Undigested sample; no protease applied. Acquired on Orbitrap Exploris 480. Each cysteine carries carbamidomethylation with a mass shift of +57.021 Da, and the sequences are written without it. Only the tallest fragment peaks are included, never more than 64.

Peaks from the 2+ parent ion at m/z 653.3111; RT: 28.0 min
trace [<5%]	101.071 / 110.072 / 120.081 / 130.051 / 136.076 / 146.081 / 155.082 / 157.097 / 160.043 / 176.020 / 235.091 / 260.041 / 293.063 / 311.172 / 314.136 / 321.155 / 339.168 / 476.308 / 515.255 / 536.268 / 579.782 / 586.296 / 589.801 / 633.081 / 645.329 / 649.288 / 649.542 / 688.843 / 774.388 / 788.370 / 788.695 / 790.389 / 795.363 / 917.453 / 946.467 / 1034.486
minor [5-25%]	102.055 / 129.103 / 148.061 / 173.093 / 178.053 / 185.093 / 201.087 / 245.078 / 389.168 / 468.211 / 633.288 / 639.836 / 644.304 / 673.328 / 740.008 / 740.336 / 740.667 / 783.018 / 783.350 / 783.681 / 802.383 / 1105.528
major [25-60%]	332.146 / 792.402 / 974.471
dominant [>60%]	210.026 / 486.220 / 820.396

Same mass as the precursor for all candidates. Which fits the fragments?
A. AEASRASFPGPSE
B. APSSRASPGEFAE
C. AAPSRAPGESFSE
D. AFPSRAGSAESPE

Choice A (AEASRASFPGPSE).

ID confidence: almost certain, 99%
Marked peaks: 148.06 y1+, 235.09 y2+, 332.15 y3+, 389.17 y4+, 486.22 y5+, 633.29 y6+, 1034.49 y10+, 1105.53 y11+, 201.09 b2+, 515.26 b5+, 586.30 b6+, 673.33 b7+, 820.40 b8+, 917.45 b9+, 974.47 b10+, 536.27 b11++, 579.78 b12++, 130.05 y1-H2O+, 314.14 y3-H2O+, 468.21 y5-H2O+, 802.38 b8-H2O+, 173.09 a2+, 645.33 a7+, 792.40 a8+, 644.30 prec-H2O++, 155.08 internal-PG, 157.10 internal-PS-CO, 185.09 internal-PS, 339.17 internal-PGPS, 102.06 imm(E), 120.08 imm(F)